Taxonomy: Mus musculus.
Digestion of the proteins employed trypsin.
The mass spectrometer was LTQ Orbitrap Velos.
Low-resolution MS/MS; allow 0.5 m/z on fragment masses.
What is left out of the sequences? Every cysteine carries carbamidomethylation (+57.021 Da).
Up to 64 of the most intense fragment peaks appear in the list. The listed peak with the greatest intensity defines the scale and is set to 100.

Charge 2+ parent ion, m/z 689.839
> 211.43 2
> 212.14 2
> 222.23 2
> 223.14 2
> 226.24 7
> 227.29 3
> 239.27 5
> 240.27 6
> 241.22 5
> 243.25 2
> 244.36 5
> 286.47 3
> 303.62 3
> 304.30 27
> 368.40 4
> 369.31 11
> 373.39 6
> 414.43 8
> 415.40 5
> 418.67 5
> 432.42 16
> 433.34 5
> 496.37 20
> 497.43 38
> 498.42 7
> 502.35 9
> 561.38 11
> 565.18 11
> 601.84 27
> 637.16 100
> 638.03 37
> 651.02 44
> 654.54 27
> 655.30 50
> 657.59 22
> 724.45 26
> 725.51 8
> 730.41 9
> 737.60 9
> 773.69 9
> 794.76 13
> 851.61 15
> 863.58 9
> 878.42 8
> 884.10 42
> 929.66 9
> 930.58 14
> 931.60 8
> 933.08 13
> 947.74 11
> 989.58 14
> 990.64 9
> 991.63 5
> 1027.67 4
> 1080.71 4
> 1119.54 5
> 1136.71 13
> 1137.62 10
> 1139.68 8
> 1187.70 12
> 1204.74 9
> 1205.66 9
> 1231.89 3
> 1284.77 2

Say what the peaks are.
304.30: y2 +ER
432.42: y3 +Q
561.38: y4 +E
724.45: y5 +Y
497.43: y7++ +LR
655.30: b5
947.74: b7 +YE
1204.74: b9 +QE
286.47: y2-H2O
414.43: y3-H2O
863.58: y6-NH3
239.27: b2-H2O
240.27: b2-NH3
368.40: b3-H2O
369.31: b3-NH3
929.66: b7-H2O
930.58: b7-NH3
1187.70: b9-NH3
433.34: y3 isotope
725.51: y5 isotope
931.60: b7-NH3 isotope

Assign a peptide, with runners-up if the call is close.
QQELRYEQER [near certain]

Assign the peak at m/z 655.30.
m/z 655.30 is labelled b5, which refers to the first 5 residues (QQELR), charge 1+.

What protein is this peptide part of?
Scaffold attachment factor B1 (Safb, D3YXK2), residues 718 to 727.

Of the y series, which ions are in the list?
y2, y3, y4, y5 and y7.